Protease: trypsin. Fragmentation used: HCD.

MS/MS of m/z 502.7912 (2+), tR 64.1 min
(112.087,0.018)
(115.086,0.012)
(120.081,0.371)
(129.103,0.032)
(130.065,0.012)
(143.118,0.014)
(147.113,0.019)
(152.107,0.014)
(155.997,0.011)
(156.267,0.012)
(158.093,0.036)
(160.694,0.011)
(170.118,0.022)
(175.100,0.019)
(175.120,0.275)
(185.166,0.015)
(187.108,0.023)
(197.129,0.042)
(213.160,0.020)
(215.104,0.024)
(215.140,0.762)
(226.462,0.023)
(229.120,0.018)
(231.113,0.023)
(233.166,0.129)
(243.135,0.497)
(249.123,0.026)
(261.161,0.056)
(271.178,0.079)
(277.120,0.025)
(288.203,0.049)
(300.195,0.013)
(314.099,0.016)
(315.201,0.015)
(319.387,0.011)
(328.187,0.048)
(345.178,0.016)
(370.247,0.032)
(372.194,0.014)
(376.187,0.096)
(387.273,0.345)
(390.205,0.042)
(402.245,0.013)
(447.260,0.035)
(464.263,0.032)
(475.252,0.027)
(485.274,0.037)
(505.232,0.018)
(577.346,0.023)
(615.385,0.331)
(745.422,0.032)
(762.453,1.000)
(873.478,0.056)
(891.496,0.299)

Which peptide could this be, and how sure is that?
1. LEFDLVIR 99%

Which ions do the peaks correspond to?
imm. R-NH3 112.087 | imm. F 120.081 | y1-NH3 158.093 | y1 175.120 | internal LV-CO 185.166 | internal LV 213.160 | a2 215.140 | internal DL 229.120 | b2 243.135 | internal EF-CO 249.123 | y2-NH3 271.178 | internal EF 277.120 | y2 288.203 | internal DLV 328.187 | y3-NH3 370.247 | b3-H2O 372.194 | internal FDL 376.187 | y3 387.273 | b3 390.205 | b4 505.232 | y5 615.385 | y6-NH3 745.422 | y6 762.453 | y7 891.496

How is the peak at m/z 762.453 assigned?
m/z: 762.453 | Ion: y6 | Description: the last 6 residues (FDLVIR), charge 1+